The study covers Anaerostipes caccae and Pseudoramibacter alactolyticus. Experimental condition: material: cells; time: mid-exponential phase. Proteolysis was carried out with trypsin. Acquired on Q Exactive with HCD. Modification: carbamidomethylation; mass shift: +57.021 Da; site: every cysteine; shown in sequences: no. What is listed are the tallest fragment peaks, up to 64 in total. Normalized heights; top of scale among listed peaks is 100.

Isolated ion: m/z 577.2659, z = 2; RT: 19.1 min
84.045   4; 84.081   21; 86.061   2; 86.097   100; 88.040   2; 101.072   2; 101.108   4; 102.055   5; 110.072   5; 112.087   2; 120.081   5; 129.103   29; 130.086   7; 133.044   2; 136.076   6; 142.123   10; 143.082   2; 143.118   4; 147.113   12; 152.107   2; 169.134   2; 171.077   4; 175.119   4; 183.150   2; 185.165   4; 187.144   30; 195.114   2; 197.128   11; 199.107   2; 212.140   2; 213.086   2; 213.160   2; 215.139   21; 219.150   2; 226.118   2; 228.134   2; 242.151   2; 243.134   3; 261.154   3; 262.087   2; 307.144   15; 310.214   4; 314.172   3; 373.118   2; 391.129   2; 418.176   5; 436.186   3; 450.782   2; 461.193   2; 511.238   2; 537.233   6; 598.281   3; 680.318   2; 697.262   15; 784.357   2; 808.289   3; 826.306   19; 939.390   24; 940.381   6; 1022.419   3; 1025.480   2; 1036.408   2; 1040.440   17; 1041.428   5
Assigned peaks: {"147.113": "y1", "307.144": "y2", "436.186": "y3", "537.233": "y4", "697.262": "y5", "826.306": "y6", "939.390": "y7", "1040.440": "y8", "215.139": "b2", "129.103": "y1-H2O", "130.086": "y1-NH3", "418.176": "y3-H2O", "808.289": "y6-H2O", "461.193": "y7-H2O++", "1022.419": "y8-H2O", "197.128": "b2-H2O", "310.214": "b3-H2O", "187.144": "a2", "243.134": "internal LE", "262.087": "internal CT", "373.118": "internal ECT-H2O", "391.129": "internal ECT", "84.045": "E-H2O immonium", "84.081": "K-NH3 immonium", "86.097": "L/I immonium", "101.108": "K immonium", "102.055": "E immonium", "133.044": "C(cam) immonium"}
Possible identities: {"ITLECTECK": "secure, 99%"}
Elemental formula: C46H80N12O18S2
Calculated monoisotopic mass: 1152.5155 Da
Mass error: +1.5 ppm
Share of listed intensity explained: 77%
Species: Anaerostipes caccae
Neutral mass: 1152.517 Da
Residues whose order the peaks leave open: none